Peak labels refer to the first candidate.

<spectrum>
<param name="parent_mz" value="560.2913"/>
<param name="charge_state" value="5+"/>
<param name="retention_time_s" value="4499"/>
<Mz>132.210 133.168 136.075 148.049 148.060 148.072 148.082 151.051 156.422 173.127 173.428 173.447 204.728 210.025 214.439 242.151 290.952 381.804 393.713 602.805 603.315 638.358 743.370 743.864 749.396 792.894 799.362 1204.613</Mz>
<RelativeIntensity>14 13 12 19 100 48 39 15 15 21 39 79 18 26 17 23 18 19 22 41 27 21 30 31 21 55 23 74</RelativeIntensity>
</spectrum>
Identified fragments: 1204.613 -> y10; 602.805 -> y10++; 743.370 -> y13++; 792.894 -> y14++; 242.151 -> b2
Candidate peptides: {"IQQLEGTAATSIVSGHPSHTHDELLR": "60%"}

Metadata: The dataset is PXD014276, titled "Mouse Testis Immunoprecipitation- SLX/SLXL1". The sample was sourced from Mus musculus. Sample conditions: material: testis lysate; treatment: SLX/SLXL1 antibody immunoprecipitation. The digestion used trypsin. Fragmented by HCD.